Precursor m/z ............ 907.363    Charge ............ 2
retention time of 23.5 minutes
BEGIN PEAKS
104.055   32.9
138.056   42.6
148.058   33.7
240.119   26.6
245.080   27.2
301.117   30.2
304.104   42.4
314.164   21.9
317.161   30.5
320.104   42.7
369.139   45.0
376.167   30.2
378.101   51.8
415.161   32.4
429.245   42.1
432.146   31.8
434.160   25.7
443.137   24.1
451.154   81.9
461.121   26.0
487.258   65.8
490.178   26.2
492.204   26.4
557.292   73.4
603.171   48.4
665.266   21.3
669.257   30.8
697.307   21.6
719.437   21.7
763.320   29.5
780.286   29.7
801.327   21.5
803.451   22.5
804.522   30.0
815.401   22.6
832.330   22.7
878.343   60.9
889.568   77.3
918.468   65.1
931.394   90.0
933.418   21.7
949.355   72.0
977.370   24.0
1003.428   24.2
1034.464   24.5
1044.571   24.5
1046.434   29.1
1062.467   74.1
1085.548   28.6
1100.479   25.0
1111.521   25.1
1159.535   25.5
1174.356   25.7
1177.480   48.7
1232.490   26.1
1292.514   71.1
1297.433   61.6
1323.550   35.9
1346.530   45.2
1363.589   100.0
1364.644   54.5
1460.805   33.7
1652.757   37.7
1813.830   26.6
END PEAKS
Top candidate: KEEMMNDAIDDAMGDE - probable, 90%
Explained intensity: 35% | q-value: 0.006 | Taxon: Homo sapiens | Measured neutral mass: 1812.711 Da | Stretches of unproven order: K1-N6, G14-D15
Explained peaks: 104.055 is imm(M), 148.058 is y1, 245.080 is y2-H2O, 301.117 is internal NDA, 320.104 is y3, 451.154 is y4, 763.320 is b6, 878.343 is b7, 931.394 is b8-H2O, 949.355 is b8, 1034.464 is a9, 1062.467 is b9, 1177.480 is b10, 1292.514 is b11, 1346.530 is b12-NH3, 1363.589 is b12

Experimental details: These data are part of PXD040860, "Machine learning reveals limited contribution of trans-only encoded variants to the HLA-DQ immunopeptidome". Biological source: Homo sapiens. The sample: run type: fraction series; strain: IHW09063; material: HLA-homozygous B lymphoblastoid cells; medium: RPMI with 15% fetal bovine serum and sodium pyruvate; extract: HLA-DQ-bound peptides (SPVL3 antibody affinity eluate); fraction: RP-HPLC fraction 21. No protease was added before measurement. MS/MS acquired on TripleTOF 5600.